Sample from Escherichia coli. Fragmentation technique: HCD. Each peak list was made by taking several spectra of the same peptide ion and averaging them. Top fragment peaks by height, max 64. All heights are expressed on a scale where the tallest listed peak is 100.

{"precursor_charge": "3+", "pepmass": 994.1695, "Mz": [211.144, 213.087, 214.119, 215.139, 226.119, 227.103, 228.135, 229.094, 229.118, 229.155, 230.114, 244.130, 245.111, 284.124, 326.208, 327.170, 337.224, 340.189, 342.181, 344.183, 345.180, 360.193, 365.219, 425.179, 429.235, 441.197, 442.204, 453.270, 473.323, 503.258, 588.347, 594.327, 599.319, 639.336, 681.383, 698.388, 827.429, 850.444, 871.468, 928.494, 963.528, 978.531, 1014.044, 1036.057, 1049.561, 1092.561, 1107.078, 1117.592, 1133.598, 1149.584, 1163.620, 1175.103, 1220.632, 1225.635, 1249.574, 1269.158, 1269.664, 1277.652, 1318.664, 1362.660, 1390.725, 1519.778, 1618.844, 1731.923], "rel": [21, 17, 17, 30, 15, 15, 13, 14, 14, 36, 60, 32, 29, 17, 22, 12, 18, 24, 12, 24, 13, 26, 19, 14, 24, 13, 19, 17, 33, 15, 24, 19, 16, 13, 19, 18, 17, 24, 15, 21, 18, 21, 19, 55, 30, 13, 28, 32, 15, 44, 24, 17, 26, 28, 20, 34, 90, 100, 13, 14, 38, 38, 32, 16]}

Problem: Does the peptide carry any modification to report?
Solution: No.

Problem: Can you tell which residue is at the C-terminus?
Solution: Lysine, written K.

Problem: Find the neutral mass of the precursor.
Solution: 2979.487 Da, found by subtracting 1.00728 from the m/z and multiplying the difference by 3.

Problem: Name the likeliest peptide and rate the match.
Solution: ISGSWTDYPLEIVEIGAGEIFDDGLRK
Est. probability: 99%
Runners-up: none

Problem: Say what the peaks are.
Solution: 473.323 = y4, 588.347 = y5, 850.444 = y7, 963.528 = y8, 1092.561 = y9, 1149.584 = y10, 1220.632 = y11, 1277.652 = y12, 639.336 = y12^2+, 1390.725 = y13, 1519.778 = y14, 1618.844 = y15, 1731.923 = y16, 1036.057 = y19^2+, 1117.592 = y20^2+, 1175.103 = y21^2+, 1225.635 = y22^2+, 1318.664 = y23^2+, 345.180 = b4, 1249.574 = b11, 1362.660 = b12, 978.531 = y18-H2O^2+, 327.170 = b4-H2O, 211.144 = internal-PL, 229.118 = internal-VE, 340.189 = internal-PLE, 453.270 = internal-PLEI, 503.258 = internal-YPLE, 681.383 = internal-PLEIVE